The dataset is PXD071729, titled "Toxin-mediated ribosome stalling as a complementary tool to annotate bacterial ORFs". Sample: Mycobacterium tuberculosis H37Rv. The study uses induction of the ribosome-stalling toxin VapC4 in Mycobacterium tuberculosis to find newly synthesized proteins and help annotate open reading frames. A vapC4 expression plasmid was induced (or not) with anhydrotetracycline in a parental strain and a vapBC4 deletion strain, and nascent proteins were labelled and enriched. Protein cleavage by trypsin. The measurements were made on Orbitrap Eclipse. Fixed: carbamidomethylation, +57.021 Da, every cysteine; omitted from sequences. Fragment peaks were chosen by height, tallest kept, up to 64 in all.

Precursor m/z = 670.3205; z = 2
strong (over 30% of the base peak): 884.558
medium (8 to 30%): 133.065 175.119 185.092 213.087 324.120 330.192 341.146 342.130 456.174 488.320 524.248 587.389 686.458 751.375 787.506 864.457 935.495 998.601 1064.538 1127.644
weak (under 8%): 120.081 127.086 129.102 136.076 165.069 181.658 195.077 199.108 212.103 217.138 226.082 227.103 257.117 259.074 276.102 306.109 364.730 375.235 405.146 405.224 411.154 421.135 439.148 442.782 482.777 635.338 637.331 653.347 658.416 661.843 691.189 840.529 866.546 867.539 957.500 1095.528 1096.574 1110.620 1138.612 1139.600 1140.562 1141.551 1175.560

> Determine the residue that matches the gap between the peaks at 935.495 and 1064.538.
That is a gap of 129.043, so it matches glutamate (E) (residue mass 129.043).

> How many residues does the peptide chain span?
11 amino acid residues.

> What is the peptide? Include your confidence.
M[Oxidation]QEALNISFDR (0.99)

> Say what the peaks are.
ion	m/z
y1	175.119
y8	935.495
y7	864.457
y9	1064.538
y6	751.375
y4	524.248
b3-CH4SO	341.146
b3	405.146
y5	637.331
F immonium	120.081
b2	276.102
y10-NH3	1175.560
b2-CH4SO	212.103
b2-NH3	259.074
Probable co-eluting peptide: DPENPTVVLTVR/2 at m/z 670.36, with b2 213.087, b3 342.130, y3 375.235, b4 456.174, y4 488.320, y5 587.389, y6 686.458, y7 787.506, y8 884.558, y9 998.601, y10 1127.644